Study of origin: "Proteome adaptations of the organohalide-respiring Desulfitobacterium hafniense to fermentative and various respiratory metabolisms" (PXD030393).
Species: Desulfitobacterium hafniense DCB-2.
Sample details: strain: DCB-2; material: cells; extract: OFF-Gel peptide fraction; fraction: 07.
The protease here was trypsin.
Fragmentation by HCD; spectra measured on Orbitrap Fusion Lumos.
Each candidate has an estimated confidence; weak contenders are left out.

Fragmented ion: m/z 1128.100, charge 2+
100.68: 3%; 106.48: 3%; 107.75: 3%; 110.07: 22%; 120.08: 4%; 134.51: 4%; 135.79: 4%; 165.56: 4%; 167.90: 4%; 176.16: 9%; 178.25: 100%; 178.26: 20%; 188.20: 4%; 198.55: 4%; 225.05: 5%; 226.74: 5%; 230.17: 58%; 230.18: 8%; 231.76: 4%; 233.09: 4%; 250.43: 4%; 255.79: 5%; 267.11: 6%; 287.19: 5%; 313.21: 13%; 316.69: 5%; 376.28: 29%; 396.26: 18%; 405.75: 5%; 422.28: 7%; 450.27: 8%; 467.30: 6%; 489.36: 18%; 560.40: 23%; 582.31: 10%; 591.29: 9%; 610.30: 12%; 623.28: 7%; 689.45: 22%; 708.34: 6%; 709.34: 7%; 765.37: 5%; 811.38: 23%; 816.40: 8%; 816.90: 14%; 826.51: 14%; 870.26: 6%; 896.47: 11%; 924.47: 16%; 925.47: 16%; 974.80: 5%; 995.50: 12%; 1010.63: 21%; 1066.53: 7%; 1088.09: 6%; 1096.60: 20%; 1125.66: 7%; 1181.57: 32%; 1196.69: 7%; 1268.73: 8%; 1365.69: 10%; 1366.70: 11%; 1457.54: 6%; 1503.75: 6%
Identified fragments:
  376.28 y1 +K(tmt)
  489.36 y2 +I
  560.40 y3 +A
  689.45 y4 +E
  826.51 y5 +H
  1010.63 y7 +AL
  1125.66 y8 +D
  1196.69 y9 +A
  623.28 b9^2
  450.27 b2-64
  610.30 b3-64
  811.38 b5-64
  924.47 b6-64
  995.50 b7-64
  1066.53 b8-64
  1181.57 b9-64
  1365.69 b11-64
  110.07 immonium H
  230.17 tag ion
  925.47 b6-64 13C
  1366.70 b11-64 13C
Peptide: (tmt)-M(ox)HC(cam)SNLAADALHEAIK(tmt) - almost certain
Modified residues: a TMT 6/10/11-plex tag on the N-terminus, oxidation on M1, carbamidomethylation on C3 and a TMT 6/10/11-plex tag on K16; Share of listed intensity explained: 49%; Backbone bonds with an ion: 8 of 15; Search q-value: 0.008; Protein: FeS cluster assembly scaffold protein NifU (Dhaf_3580, B8FQR0); Measured neutral mass: 2254.185 Da